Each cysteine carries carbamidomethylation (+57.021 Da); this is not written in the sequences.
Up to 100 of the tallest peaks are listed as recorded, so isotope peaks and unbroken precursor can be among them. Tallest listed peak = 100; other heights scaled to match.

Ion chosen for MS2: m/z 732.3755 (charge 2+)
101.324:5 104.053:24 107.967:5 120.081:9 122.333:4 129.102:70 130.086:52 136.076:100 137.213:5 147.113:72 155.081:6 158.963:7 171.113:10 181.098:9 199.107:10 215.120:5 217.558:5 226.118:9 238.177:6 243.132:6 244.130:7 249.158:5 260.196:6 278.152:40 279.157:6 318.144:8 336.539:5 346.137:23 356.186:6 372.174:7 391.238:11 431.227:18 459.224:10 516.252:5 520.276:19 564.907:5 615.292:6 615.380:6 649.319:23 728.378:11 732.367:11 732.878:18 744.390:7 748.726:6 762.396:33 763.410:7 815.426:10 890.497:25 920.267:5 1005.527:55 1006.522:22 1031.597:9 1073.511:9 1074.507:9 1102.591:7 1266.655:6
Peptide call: [Gln->pyro-Glu]-QAYIDKLEELMK - confident, 99%
Modifications: cyclisation to pyroglutamate on the N-terminus | Cleavages seen: 9 of 11 | Protein match: Heat shock protein 105 kDa (Hsph1, Q61699) | Protein positions: 687-698 | Measured neutral mass: 1462.736 Da
What each peak is: 104.053 M immonium, 129.102 y1-H2O, 130.086 y1-NH3, 136.076 Y immonium, 147.113 y1, 155.081 a2, 243.132 internal-LE, 244.130 internal-DK, 278.152 y2, 279.157 y2 iso1, 318.144 a3, 346.137 b3, 372.174 internal-LEE, 391.238 y3, 431.227 a4, 459.224 b4, 520.276 y4, 649.319 y5, 744.390 y6-H2O, 762.396 y6, 815.426 b7, 890.497 y7, 1005.527 y8, 1006.522 y8 iso1, 1073.511 b9, 1074.507 b9 iso1

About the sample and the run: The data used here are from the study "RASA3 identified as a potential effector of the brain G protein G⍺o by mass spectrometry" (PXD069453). This sample is of Mus musculus origin. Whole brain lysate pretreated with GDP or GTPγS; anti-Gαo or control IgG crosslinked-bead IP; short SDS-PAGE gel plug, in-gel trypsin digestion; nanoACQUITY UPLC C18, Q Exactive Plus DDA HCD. Recorded for this sample: material: whole brain lysate immunoprecipitate; treatment: control IgG IP; extract: gel plug in-gel tryptic digest. Proteolysis: trypsin. The mass spectrometer used was Q Exactive Plus, with HCD as the fragmentation method.